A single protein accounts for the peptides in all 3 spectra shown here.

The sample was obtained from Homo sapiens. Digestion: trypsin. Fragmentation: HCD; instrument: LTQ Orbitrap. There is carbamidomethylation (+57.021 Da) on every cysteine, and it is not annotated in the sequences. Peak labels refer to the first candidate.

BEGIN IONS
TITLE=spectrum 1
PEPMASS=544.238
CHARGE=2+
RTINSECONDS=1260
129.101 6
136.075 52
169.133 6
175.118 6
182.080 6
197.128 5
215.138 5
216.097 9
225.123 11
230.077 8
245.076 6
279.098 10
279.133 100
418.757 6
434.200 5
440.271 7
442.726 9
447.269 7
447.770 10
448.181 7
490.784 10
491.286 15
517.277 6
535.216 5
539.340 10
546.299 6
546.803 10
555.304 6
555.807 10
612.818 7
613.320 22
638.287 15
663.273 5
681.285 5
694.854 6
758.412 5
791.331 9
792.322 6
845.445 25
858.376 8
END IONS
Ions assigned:
- 279.133: y2
- 136.075: immonium Y
- 791.331: b7-H2O
- 216.097: b2
- 448.181: b4-H2O
- 792.322: b7-NH3
- 182.080: y1
- 681.285: b6
- 663.273: b6-H2O
- 535.216: b5-H2O
Top hit: QSSYSQQPY, confident

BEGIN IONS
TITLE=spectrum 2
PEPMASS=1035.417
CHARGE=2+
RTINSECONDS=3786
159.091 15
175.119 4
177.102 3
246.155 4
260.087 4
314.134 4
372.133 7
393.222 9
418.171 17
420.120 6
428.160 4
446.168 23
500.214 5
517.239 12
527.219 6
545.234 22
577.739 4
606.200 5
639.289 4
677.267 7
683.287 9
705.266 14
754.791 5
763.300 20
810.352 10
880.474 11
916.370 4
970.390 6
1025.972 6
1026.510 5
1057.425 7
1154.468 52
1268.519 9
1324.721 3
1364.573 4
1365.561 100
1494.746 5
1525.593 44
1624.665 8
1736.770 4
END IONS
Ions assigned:
- 1365.561: y12
- 1154.468: y10
- 1525.593: y13
- 446.168: b4
- 545.234: b5
- 763.300: y13²⁺
- 418.171: a4
- 159.091: immonium W
- 705.266: b6
- 517.239: a5
- 810.352: y7
- 1268.519: y11
- 393.222: y3
- 683.287: y12²⁺
- 1624.665: y14
- 677.267: a6
- 1057.425: y9
- 372.133: int. CPN
- 527.219: b5-H2O
- 970.390: y8
- 754.791: y13-NH3²⁺
- 175.119: y1
- 577.739: y10²⁺
- 260.087: b3
- 246.155: y2
- 428.160: b4-H2O
- 639.289: y5
- 916.370: b8
Top hit: SGDWVCPNPSCGNMN(deam)FAR, probable

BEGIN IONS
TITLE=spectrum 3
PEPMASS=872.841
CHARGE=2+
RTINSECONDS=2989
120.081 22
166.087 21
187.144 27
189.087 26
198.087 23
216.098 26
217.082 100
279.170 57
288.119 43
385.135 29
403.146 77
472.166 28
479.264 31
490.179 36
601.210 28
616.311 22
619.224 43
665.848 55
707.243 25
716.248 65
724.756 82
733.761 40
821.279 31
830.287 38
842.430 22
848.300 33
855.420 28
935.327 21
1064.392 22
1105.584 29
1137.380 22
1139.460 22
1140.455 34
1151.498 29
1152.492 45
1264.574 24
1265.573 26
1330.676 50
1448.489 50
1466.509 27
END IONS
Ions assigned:
- 217.082: b2
- 403.146: b4
- 279.170: y2
- 1448.489: b14-H2O
- 288.119: b3
- 619.224: b6
- 490.179: b5
- 821.279: b8
- 385.135: b4-H2O
- 472.166: b5-H2O
- 601.210: b6-H2O
- 1466.509: b14
- 216.098: int. NT
- 189.087: a2
- 198.087: int. NT-H2O
- 1137.380: b11
- 120.081: immonium F
- 935.327: b9
- 166.087: y1
Top hit: TDADSESDNSDNNTIF, confident

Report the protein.
TATA-binding protein-associated factor 2N (TAF15, Q92804).

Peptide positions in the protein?
QSSYSQQPY (75-83), TDADSESDNSDNNTIF (222-237), SGDWVCPNPSCGNMNFAR (355-372).

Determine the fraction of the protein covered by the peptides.
covered=43; length=592 residues; coverage=7%